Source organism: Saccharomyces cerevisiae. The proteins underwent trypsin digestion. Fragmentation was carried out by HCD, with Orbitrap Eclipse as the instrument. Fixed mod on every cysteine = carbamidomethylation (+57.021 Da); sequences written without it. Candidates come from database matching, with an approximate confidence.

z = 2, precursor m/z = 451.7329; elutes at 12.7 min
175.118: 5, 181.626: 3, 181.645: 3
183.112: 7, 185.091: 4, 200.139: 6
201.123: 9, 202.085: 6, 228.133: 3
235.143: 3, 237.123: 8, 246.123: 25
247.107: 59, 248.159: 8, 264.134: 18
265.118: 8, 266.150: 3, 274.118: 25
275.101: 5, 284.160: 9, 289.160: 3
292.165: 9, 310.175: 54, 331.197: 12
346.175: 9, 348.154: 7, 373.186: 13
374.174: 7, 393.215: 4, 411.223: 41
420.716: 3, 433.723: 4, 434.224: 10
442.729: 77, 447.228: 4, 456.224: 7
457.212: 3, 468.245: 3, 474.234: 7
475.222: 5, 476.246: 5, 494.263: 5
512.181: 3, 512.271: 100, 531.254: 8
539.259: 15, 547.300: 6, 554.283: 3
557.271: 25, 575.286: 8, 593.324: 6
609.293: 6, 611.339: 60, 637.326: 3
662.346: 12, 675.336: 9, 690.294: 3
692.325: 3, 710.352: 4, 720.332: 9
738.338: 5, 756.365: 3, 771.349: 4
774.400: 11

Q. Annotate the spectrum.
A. {"y2": 310.175, "y3": 411.223, "y4": 512.271, "y5": 611.339, "y6": 774.400, "y2-H2O": 292.165, "y3-H2O": 393.215, "y4-H2O": 494.263, "y5-H2O": 593.324, "b2-H2O": 274.118, "b2-NH3": 275.101, "b3-H2O": 373.186, "b3-NH3": 374.174, "b4-H2O": 474.234, "b4-NH3": 475.222, "b5-H2O": 575.286, "b6-H2O": 738.338, "a2": 264.134, "prec-H2O++": 442.729, "internal VT-H2O": 183.112, "internal VT": 201.123, "internal TY-CO": 237.123, "internal TY-H2O": 247.107, "internal TY": 265.118}

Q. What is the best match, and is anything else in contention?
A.
* QYVTTYK [confident]

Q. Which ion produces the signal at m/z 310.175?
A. You are looking at y2 at m/z 310.175, which corresponds to the last 2 residues (YK), charge 1+.

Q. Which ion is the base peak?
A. The ion observed at m/z 512.271 is y4. It represents the last 4 residues (TTYK), charge 1+.

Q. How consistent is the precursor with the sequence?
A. The m/z should be 451.7345 in theory, so the error is -3.6 ppm.